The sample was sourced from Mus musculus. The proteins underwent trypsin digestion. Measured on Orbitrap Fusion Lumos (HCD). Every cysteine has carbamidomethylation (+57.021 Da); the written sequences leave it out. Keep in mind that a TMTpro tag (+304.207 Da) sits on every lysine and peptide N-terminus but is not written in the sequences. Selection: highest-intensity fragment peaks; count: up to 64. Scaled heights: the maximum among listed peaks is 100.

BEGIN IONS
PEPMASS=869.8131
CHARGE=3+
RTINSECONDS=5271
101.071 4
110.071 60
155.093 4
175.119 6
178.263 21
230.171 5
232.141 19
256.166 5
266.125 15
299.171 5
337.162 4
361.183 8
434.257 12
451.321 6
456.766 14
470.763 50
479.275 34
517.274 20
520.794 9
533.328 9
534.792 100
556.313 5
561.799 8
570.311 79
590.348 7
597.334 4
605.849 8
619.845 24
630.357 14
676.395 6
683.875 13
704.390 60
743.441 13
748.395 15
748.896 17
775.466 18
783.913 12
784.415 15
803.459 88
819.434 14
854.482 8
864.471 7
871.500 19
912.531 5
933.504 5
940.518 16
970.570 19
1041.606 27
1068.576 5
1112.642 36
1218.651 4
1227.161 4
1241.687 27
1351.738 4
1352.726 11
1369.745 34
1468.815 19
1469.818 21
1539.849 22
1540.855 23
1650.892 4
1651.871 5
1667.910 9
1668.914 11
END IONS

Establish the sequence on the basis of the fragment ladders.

The precursor appears at m/z 869.8131 with charge 3+; its neutral mass is 2606.417 Da.

y series, read from the C-terminus, beginning at water plus a proton (19.018):
y1 175.119: +156.101 = R
y2 232.141: +57.022 = G
y3 361.183: +129.042 = E
y 517.274: +156.091 = possibly R, or G + V
y 630.357: +113.083 = L/I
y 743.441: +113.084 = L/I
y 871.500: +128.059 = Q
y 970.570: +99.070 = V
y 1041.606: +71.036 = A
y 1112.642: +71.036 = A
y 1241.687: +129.045 = E
y 1369.745: +128.058 = Q
y 1468.815: +99.070 = V
y 1539.849: +71.034 = A
y 1667.910: +128.061 = Q
The last y ion falls 939.51 short of MH+, which corresponds to a gap (residues unknown)

From a start of one proton (1.007), the b ions read from the N-terminal end:
b1 434.257: +433.250 = E with the terminal +304.21
b2 533.328: +99.071 = V
b3 590.348: +57.020 = G
b4 704.390: +114.042 = N
b5 803.459: +99.069 = V
b6 940.518: +137.059 = H
b7 1068.576: +128.058 = Q

Partial sequence: EVGNVHQAVQEAAVQLL{156.091}EGR. Each L may be isoleucine.

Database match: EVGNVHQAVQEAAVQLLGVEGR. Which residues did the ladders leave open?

156.091 = GV (calculated 156.090)
Its calculated mass is 2606.410 Da, and the precursor gives 2606.417.

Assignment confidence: secure
Interpreted peaks: immonium Q (101.071), immonium H (110.071), y1 (175.119), y2 (232.141), internal HQ (266.125), internal QAV (299.171), internal HQA (337.162), y3 (361.183), b1 (434.257), b6^2 (470.763), y5 (517.274), b2 (533.328), b7^2 (534.792), b8-17^2 (561.799), b8^2 (570.311), b3 (590.348), b9^2 (619.845), y6 (630.357), a4 (676.395), b10^2 (683.875), b4 (704.390), y7 (743.441), b11^2 (748.395), b11^2 13C (748.896), a5 (775.466), b12^2 (783.913), b12^2 13C (784.415), b5 (803.459), b13^2 (819.434), y8-17 (854.482), y8 (871.500), b6 (940.518), y9 (970.570), y10 (1041.606), b7 (1068.576), y11 (1112.642), y12 (1241.687), y13-18 (1351.738), y13-17 (1352.726), y13 (1369.745), y14 (1468.815), y14 13C (1469.818), y15 (1539.849), y15 13C (1540.855), y16-17 (1650.892), y16 (1667.910), y16 13C (1668.914)